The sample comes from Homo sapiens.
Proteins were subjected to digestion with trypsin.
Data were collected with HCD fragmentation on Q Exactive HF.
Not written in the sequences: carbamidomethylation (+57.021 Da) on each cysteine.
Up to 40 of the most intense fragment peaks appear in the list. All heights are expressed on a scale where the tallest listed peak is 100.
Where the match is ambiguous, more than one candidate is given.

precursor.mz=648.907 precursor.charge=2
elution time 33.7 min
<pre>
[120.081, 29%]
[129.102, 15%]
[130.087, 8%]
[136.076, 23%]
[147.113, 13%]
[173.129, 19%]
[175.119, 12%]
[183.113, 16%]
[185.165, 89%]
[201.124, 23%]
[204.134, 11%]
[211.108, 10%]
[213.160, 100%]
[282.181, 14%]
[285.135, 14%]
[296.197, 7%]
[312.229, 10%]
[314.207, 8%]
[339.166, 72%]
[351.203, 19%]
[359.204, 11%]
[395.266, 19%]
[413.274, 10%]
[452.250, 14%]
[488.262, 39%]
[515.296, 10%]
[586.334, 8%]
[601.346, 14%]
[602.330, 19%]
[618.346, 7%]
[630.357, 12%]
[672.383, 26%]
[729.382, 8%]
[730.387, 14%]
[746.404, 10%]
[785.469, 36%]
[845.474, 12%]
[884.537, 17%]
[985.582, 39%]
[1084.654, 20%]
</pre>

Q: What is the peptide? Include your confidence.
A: VLVTVLAIHFGK (confidence 0.99)

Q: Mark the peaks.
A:
ion	m/z
imm(F)	120.081
y1-H2O	129.102
y1-NH3	130.087
y1	147.113
internal VT-CO	173.129
internal VT-H2O	183.113
a2	185.165
internal VT	201.124
y2	204.134
b2	213.160
internal HF	285.135
internal LVT-H2O	296.197
b3	312.229
internal LVT	314.207
y3	351.203
b4-H2O	395.266
b4	413.274
y4	488.262
y5	601.346
y6	672.383
y7	785.469
y8	884.537
y9	985.582
y10	1084.654

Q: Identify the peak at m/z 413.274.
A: m/z 413.274 corresponds to b4, i.e. the first 4 residues (VLVT), charge 1+.

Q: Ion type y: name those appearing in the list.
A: y1, y2, y3, y4, y5, y6, y7, y8, y9 and y10.

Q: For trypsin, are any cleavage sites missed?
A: There are none.